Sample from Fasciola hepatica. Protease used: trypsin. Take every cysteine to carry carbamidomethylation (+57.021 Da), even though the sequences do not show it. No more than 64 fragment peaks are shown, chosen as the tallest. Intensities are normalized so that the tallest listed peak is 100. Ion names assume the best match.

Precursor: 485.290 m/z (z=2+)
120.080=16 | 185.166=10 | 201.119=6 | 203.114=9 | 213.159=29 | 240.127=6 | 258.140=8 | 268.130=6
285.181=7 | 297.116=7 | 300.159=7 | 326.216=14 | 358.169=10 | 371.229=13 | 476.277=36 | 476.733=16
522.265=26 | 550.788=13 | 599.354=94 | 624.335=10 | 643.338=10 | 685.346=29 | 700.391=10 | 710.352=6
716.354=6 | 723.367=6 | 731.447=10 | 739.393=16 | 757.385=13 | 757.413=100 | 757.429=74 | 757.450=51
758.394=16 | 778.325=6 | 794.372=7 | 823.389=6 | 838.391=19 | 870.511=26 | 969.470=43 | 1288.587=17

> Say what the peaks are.
599.35: y5, 700.39: y6 +T, 757.41: y7 +G, 870.51: y8 +L, 213.16: b2 +VL, 371.23: b4 +GT, 185.17: a2, 476.28: precursor-H2O^2

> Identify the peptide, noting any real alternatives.
VLGTPEVVR (confidence 99%)

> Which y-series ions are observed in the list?
y5, y6, y7 and y8.

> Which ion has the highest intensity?
m/z: 757.413 | Ion: y7 | Description: the last 7 residues (GTPEVVR), charge 1+

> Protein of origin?
Receptor Mediated Endocytosis family member (D915_004572, A0A2H1CDS8), residues 237 to 245.